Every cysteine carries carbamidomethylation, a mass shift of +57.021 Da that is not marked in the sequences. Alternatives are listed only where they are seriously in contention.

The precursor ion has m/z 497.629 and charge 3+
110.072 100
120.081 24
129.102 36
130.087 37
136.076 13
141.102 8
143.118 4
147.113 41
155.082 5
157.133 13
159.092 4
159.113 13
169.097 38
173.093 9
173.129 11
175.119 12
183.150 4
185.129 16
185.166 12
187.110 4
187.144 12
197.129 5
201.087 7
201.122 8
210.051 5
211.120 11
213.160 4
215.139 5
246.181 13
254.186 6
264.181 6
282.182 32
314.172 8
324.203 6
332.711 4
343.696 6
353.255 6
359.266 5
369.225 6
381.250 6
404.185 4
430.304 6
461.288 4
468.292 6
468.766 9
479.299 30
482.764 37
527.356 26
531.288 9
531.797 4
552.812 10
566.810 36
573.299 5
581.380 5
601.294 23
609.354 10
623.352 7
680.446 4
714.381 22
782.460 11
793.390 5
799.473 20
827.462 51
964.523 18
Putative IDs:
- SLRDEILHPAIVK | 99%
Mods: none; Backbone bonds with an ion: 9 of 12; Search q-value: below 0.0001; Source protein: Uncharacterized protein (CELE_F53F4.16, Q6BES8); Observed mass: 1489.865 Da; Residues whose order the peaks leave open: S1-L2, R3-E5
Peak identities:
110.072 100 immonium H
120.081 24 n/a
129.102 36 y1-H2O
130.087 37 y1-NH3
136.076 13 n/a
141.102 8 int(PA-CO)
143.118 4 n/a
147.113 41 y1
155.082 5 n/a
157.133 13 int(AI-CO)
159.092 4 n/a
159.113 13 n/a
169.097 38 int(PA)
173.093 9 n/a
173.129 11 a2
175.119 12 n/a
183.150 4 n/a
185.129 16 int(AI)
185.166 12 int(IV-CO)
187.110 4 n/a
187.144 12 n/a
197.129 5 n/a
201.087 7 n/a
201.122 8 b2
210.051 5 n/a
211.120 11 n/a
213.160 4 int(IV)
215.139 5 n/a
246.181 13 y2
254.186 6 n/a
264.181 6 y5++
282.182 32 int(PAI)
314.172 8 n/a
324.203 6 n/a
332.711 4 y6++
343.696 6 n/a
353.255 6 n/a
359.266 5 y3
369.225 6 n/a
381.250 6 int(PAIV)
404.185 4 n/a
430.304 6 y4
461.288 4 int(ILHP)
468.292 6 n/a
468.766 9 n/a
479.299 30 n/a
482.764 37 b8++
527.356 26 y5
531.288 9 b9++
531.797 4 n/a
552.812 10 n/a
566.810 36 b10++
573.299 5 a5
581.380 5 n/a
601.294 23 b5
609.354 10 n/a
623.352 7 b11++
680.446 4 n/a
714.381 22 b6
782.460 11 n/a
793.390 5 n/a
799.473 20 a7
827.462 51 b7
964.523 18 b8

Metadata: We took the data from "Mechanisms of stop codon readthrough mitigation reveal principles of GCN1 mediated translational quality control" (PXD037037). The study covers Caenorhabditis elegans and Homo sapiens. The proteins underwent trypsin digestion. Instrument: Q Exactive HF; fragmentation: HCD.